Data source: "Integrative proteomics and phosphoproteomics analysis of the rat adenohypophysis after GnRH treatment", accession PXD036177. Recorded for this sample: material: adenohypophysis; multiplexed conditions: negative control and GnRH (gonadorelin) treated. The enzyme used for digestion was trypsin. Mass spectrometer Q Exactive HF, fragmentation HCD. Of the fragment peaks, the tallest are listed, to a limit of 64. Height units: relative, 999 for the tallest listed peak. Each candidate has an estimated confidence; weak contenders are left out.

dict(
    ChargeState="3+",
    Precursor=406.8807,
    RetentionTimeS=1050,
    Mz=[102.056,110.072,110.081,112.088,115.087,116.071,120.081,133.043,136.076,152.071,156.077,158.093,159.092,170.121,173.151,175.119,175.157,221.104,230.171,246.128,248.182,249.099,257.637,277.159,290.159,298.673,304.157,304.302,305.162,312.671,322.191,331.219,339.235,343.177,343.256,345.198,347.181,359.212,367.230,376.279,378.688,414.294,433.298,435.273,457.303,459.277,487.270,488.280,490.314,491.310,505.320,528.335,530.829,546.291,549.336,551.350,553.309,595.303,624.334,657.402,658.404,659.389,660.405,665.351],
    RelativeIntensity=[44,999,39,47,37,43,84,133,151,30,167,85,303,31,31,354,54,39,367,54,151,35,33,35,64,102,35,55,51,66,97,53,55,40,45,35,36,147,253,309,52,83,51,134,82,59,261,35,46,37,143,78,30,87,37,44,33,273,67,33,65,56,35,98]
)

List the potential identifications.
  (+229.16)-EQHC(+57.02)LFR [0.99]

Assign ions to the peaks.
175.119,y1
322.191,y2
435.273,y3
595.303,y4
359.212,b1
487.270,b2
624.334,b3
312.671,b3^2
158.093,y1-NH3
305.162,y2-NH3
304.157,b3-NH3^2
331.219,a1
459.277,a2
102.056,Imm-E
110.072,Imm-H
112.088,Imm-R-NH3
120.081,Imm-F
133.043,Imm-C(cam)
230.171,intact tag

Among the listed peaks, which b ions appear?
b1, b2 and b3.

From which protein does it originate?
Kinesin-like protein KIF1C (Kif1c, O35787), residues 538 to 544 (not unique: other genes encoding it, 1).

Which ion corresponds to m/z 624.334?
The signal at m/z 624.334 corresponds to b3, namely the first 3 residues (EQH), charge 1+.

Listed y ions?
y1, y2, y3 and y4.